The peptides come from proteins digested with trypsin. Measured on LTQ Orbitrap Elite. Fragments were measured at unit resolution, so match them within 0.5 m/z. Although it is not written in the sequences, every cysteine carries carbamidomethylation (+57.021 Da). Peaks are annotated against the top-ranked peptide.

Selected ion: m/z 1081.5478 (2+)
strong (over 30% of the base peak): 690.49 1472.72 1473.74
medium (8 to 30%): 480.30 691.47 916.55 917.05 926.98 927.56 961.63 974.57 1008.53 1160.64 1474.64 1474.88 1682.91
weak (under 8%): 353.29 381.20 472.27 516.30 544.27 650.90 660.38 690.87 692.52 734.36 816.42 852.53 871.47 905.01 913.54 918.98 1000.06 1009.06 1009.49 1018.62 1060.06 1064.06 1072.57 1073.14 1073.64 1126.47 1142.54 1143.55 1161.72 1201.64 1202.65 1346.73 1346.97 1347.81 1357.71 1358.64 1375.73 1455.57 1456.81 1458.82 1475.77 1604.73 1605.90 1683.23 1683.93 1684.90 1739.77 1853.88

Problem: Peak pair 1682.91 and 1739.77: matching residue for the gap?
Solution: The difference is 56.86, which corresponds to glycine (G), residue mass 57.02.

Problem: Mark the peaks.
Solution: 480.30 -> y4; 690.49 -> y6; 961.63 -> y8; 1160.64 -> y10; 1346.73 -> y11; 916.55 -> y15(2+); 816.42 -> b7; 1073.64 -> b9; 1201.64 -> b10; 1357.71 -> b11; 1472.72 -> b12; 1682.91 -> b14; 1739.77 -> b15; 926.98 -> b16(2+); 1008.53 -> b17(2+); 1456.81 -> y12-18; 660.38 -> a6; 1161.72 -> y10 iso1; 1358.64 -> b11 iso1; 1473.74 -> b12 iso1

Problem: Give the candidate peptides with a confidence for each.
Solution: SKDEVEQWAQRDPIGIYK
Conf.: 99%
Lower-ranked matches: none close